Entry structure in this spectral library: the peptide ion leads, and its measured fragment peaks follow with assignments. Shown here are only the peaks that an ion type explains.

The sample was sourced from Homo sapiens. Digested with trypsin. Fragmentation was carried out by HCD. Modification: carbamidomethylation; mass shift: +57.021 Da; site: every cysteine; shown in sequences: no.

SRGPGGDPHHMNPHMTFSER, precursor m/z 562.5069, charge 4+
{110.072, 181} = imm. H;
{175.119, 33} = y1;
{207.124, 58} = internal-PH-CO;
{235.119, 172} = internal-PH;
{244.140, 22} = b2;
{269.107, 22} = internal-HM;
{275.125, 11} = internal-HH;
{383.149, 12} = internal-HMN;
{502.735, 37} = y8 2+;
{508.559, 72} = y12 3+;
{538.261, 55} = y4;
{540.910, 306} = y13 3+;
{617.261, 37} = y16 3+;
{622.273, 60} = b12 2+;
{625.276, 34} = y10 2+;
{627.285, 999} = b7;
{639.310, 150} = y5;
{649.623, 12} = y17 3+;
{670.798, 23} = b13 2+;
{693.806, 206} = y11 2+;
{724.337, 12} = b8;
{762.335, 11} = y12 2+;
{762.836, 20} = y12 2+ 13C;
{770.350, 147} = y6;
{907.407, 31} = y7;
{1004.458, 35} = y8;
{1118.504, 21} = y9;
{1249.547, 10} = y10
Chance of being right: 99%

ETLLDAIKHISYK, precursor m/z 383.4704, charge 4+
{110.072, 150} = imm. H;
{129.103, 999} = y1-H2O;
{130.087, 246} = y1-NH3;
{136.076, 185} = imm. Y;
{147.113, 471} = y1;
{187.072, 171} = internal-DA;
{229.120, 186} = internal-LD;
{300.154, 192} = internal-LDA;
{310.176, 142} = y2;
{388.224, 199} = y6 2+;
{397.207, 575} = y3;
{480.285, 228} = y8 2+;
{510.293, 297} = y4;
{537.798, 618} = y9 2+;
{594.343, 606} = y10 2+;
{629.346, 165} = y5-H2O;
{647.355, 660} = y5;
{775.444, 257} = y6
Chance of being right: 99%

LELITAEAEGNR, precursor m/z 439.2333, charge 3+
{102.055, 735} = imm. E;
{112.087, 46} = imm. R-NH3;
{145.097, 85} = internal-TA-CO;
{155.081, 213} = internal-TA-H2O;
{158.092, 46} = y1-NH3;
{173.092, 403} = internal-TA;
{175.119, 409} = y1;
{183.076, 83} = internal-AE-H2O;
{199.180, 140} = internal-LI-CO;
{201.086, 245} = internal-AE;
{215.139, 373} = a2;
{227.175, 80} = internal-LI;
{243.133, 548} = b2;
{329.155, 141} = y3-NH3;
{346.182, 999} = y3;
{356.218, 378} = b3;
{415.219, 100} = internal-ITAE;
{457.211, 174} = y4-H2O;
{469.299, 40} = b4;
{475.225, 692} = y4;
{529.237, 37} = y5-NH3;
{546.262, 879} = y5;
{657.290, 185} = y6-H2O;
{675.305, 224} = y6;
{746.340, 82} = y7;
{847.388, 125} = y8
Chance of being right: 99%

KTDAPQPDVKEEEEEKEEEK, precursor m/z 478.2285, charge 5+
{101.071, 214} = imm. Q;
{102.055, 218} = imm. E;
{129.102, 940} = y1-H2O;
{130.086, 177} = y1-NH3;
{147.112, 236} = y1;
{185.092, 175} = internal-PD-CO;
{213.087, 553} = internal-PD;
{226.118, 279} = internal-PQ;
{231.097, 60} = internal-EE-CO;
{241.081, 131} = internal-EE-H2O;
{258.144, 278} = y2-H2O;
{259.091, 112} = internal-EE;
{276.155, 216} = y2;
{312.155, 120} = internal-PDV;
{327.165, 69} = b3-H2O;
{345.175, 178} = b3;
{387.187, 217} = y3-H2O;
{398.204, 144} = b4-H2O;
{399.187, 72} = b4-NH3;
{405.194, 68} = y3;
{416.213, 999} = b4;
{451.708, 62} = y7-H2O 2+;
{512.237, 103} = y12 3+;
{513.267, 255} = b5;
{516.229, 185} = y4-H2O;
{534.240, 162} = y4;
{582.934, 565} = y14 3+;
{645.269, 167} = y10-H2O 2+;
{654.276, 120} = y10 2+;
{662.332, 154} = y5;
{709.318, 63} = y11-H2O 2+;
{718.324, 299} = y11 2+;
{767.858, 213} = y12 2+;
{791.376, 116} = y6;
{825.371, 205} = y13 2+;
{920.422, 100} = y7;
{1178.506, 81} = y9;
{1307.548, 118} = y10
Chance of being right: 99%